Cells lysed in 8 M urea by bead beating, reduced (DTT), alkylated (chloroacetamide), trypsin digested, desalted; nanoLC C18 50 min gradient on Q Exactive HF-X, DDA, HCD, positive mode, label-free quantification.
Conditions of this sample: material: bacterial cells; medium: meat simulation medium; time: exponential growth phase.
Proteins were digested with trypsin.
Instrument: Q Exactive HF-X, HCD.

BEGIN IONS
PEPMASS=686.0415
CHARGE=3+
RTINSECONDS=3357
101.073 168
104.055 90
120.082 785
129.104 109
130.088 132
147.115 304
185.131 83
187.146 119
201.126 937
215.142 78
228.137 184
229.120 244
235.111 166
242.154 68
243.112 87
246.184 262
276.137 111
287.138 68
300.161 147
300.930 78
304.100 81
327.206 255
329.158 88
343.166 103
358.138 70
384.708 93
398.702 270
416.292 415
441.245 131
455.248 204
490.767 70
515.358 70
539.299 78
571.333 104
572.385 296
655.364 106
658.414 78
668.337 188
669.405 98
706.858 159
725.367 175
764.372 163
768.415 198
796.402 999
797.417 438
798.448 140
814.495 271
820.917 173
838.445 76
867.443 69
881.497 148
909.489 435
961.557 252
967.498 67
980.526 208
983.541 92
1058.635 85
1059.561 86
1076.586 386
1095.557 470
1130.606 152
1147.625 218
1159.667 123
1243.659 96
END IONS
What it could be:
  GDRPLEGALADFQNGVGLVK 0.99
Chemical formula: C90H146N26O29
Calculated mass: 2055.0749 Da
Precursor mass error: +13.5 ppm
Bond coverage: 14 of 19
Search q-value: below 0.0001
Order not fixed by the main ion series: G1-R3, P4-L5, Q13-N14, G17-L18
Marked peaks:
796.40 → b8
120.08 → imm F
1095.56 → b11
909.49 → b9
416.29 → y4
1076.59 → y10
147.12 → y1
572.39 → y6
814.50 → y8
398.70 → b8(2+)
246.18 → y2
327.21 → int GVGL
961.56 → y9
1147.63 → y11
980.53 → b10
455.25 → b9(2+)
668.34 → b6
725.37 → b7
820.92 → b16(2+)
101.07 → imm Q
1130.61 → y11-NH3
881.50 → a9
300.16 → int LEG
130.09 → y1-NH3
276.14 → int FQ
129.10 → y1-H2O
669.41 → y7-NH3
329.16 → b3
243.11 → int QN
1059.56 → y10-NH3
185.13 → int AL
539.30 → b5
515.36 → y5
490.77 → b10(2+)
242.15 → int GAL